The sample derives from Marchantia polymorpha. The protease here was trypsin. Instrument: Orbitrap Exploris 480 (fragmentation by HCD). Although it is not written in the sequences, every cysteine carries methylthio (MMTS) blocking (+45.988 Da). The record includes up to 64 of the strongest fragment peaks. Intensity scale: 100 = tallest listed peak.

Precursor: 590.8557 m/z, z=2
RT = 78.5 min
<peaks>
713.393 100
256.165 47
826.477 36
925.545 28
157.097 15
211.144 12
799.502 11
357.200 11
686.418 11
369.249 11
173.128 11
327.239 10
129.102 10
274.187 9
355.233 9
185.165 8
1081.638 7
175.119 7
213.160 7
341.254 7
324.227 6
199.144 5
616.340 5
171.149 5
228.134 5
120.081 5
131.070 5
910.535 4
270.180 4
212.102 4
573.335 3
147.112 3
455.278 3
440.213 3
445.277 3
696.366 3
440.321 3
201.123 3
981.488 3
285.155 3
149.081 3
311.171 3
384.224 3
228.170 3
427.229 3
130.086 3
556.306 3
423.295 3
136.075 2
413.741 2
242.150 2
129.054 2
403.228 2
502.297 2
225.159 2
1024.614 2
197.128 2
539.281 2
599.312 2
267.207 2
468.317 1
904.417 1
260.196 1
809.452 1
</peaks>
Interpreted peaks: 175.119 y1 +R; 274.187 y2 +V; 403.228 y3 +E; 502.297 y4 +V; 616.340 y5 +N; 713.393 y6 +P; 357.200 y6(2+); 826.477 y7 +L; 413.741 y7(2+); 925.545 y8 +V; 1024.614 y9 +V; 1081.638 y10 +G; 157.097 b2 +VG; 256.165 b3 +V; 355.233 b4 +V; 468.317 b5 +L; 599.312 y5-NH3; 696.366 y6-NH3; 809.452 y7-NH3; 129.102 a2; 228.170 a3; 327.239 a4; 440.321 a5; 171.149 int. VV-CO; 185.165 int. VL-CO; 199.144 int. VV; 211.144 int. LP; 212.102 int. PN; 213.160 int. VL; 311.171 int. PNV; 369.249 int. GVVL; 440.213 int. PNVE; 539.281 int. PNVEV
Call: VGVVLPNVEVR
Match confidence: secure, 99%
Next best: none
Mods: none; Calculated monoisotopic mass: 1179.6976 Da; Precursor error: -0.6 ppm; Cleavages seen: 10 of 10; Residues whose order the peaks leave open: none